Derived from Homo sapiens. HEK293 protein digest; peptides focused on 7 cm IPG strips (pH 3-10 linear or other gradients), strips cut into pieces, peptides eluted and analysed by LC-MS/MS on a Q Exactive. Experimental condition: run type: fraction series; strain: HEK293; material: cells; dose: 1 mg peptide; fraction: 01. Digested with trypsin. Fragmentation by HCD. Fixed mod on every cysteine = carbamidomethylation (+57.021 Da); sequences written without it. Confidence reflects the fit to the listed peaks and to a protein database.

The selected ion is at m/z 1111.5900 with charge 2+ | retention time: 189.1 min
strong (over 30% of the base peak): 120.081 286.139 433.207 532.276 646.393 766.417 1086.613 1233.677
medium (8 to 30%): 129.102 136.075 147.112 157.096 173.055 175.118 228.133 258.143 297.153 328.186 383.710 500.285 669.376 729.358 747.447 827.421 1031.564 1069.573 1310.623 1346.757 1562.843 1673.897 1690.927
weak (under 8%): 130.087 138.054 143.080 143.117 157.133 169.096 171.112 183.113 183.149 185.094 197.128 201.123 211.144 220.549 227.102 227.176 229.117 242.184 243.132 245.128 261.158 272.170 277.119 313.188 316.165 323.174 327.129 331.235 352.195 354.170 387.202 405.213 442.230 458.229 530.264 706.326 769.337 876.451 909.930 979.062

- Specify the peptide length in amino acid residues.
  19 residues.

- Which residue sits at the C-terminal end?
  K, that is, lysine.

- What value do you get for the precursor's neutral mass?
  Neutral mass = 2 × (m/z − 1.00728) = 2221.165 Da.

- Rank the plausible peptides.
  [Carbamyl]-ELFVQSEIFPLETPAFAIK
Match probability: 99%

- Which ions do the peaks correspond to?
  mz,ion
120.081,imm(F)
129.102,y1-H2O
130.087,y1-NH3
147.112,y1
169.096,internal-PA
173.055,b1
183.149,internal-PL-CO
211.144,internal-PL
228.133,internal-VQ
242.184,y2-H2O
243.132,internal-EI
245.128,internal-FP
258.143,a2
261.158,internal-LF
286.139,b2
316.165,internal-PAF
331.235,y3
387.202,internal-PAFA
405.213,a3
433.207,b3
500.285,internal-PAFAI
532.276,b4
646.393,y6
729.358,b6-H2O
747.447,y7
1069.573,y10-NH3
1086.613,y10
1233.677,y11
1346.757,y12
1562.843,y14
1673.897,y15-NH3
1690.927,y15

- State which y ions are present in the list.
  y1, y3, y6, y7, y10, y11, y12, y14 and y15.

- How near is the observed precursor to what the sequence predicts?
  Theoretical m/z = 1111.5908, thus error = -0.7 ppm.

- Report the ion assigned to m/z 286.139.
  m/z 286.139 is b2: the first 2 residues (EL), charge 1+.